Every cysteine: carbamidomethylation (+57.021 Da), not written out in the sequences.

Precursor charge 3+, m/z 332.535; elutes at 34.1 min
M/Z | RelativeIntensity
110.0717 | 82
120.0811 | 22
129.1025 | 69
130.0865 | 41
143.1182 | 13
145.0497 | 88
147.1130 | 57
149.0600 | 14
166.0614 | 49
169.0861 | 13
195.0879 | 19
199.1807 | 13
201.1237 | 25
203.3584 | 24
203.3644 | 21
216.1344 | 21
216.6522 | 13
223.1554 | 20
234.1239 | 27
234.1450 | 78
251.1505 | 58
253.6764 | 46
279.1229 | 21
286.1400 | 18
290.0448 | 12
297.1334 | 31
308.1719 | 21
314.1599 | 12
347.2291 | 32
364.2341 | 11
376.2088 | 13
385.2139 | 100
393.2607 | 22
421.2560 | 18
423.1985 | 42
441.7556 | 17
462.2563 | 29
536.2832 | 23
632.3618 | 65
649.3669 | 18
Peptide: LIHGIDLSK (99%)
Chemical formula: C45H78N12O13 | Calculated monoisotopic mass: 994.5811 Da | Explained intensity: 67% | Organism: Homo sapiens | Measured neutral mass: 994.583 Da
Labelled peaks: 110.07 H immonium, 129.10 y1-18, 130.09 y1-17, 147.11 y1, 195.09 int(HG), 199.18 a2, 201.12 int(LS), 216.13 y2-18, 223.16 int(IH-28), 234.15 y2, 251.15 int(IH), 286.14 int(GID), 308.17 y6-17^2+, 347.23 y3, 364.23 b3, 376.21 y7-18^2+, 385.21 y7^2+, 393.26 a4, 421.26 b4, 423.20 int(HGID), 441.76 y8^2+, 462.26 y4, 632.36 y6, 649.37 b6

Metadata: Biological source: Homo sapiens. The sample: strain: HEK293; material: cells; method: SILAC labelling; fraction: 03. The protein sample was treated with trypsin for digestion. The peptide ions were fragmented by HCD.